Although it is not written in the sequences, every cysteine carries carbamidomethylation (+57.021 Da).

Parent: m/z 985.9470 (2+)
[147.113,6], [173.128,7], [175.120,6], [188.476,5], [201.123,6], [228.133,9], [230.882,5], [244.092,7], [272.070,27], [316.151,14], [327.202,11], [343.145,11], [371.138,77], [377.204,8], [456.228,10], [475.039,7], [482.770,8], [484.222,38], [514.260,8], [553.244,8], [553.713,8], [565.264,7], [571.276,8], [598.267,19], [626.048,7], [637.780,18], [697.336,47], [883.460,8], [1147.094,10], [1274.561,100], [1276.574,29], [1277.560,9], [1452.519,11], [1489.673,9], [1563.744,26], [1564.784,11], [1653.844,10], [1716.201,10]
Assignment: [Gln->pyro-Glu]-QCVINVPSLCGMDHTEK, 99%
Modifications: cyclisation to pyroglutamate on the N-terminus
Molecular formula: C81H131N23O28S3
Precursor error: +5.0 ppm
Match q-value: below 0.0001
From protein: Protein kinase C (Prkca, Q4VA93)
Residues: 142-158
Precursor neutral mass: 1969.879 Da
Residues the ladder does not order: Q1-C2, P7-D13, T15-E16
Assigned peaks: 147.113 y1, 377.204 y3, 514.260 y4, 1274.561 y11, 637.780 y11++, 272.070 b2, 371.138 b3, 484.222 b4, 598.267 b5, 697.336 b6, 343.145 a3, 456.228 a4, 173.128 internal SL-CO, 201.123 internal SL, 228.133 internal IN, 327.202 internal VIN

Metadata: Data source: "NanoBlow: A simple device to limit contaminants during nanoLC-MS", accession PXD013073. In terms of species, the sample is from Mus musculus. Sample conditions: material: brain tryptic digest; dose: 100 ng peptide injected. The protease used was trypsin. Instrument and fragmentation method: Q Exactive, HCD.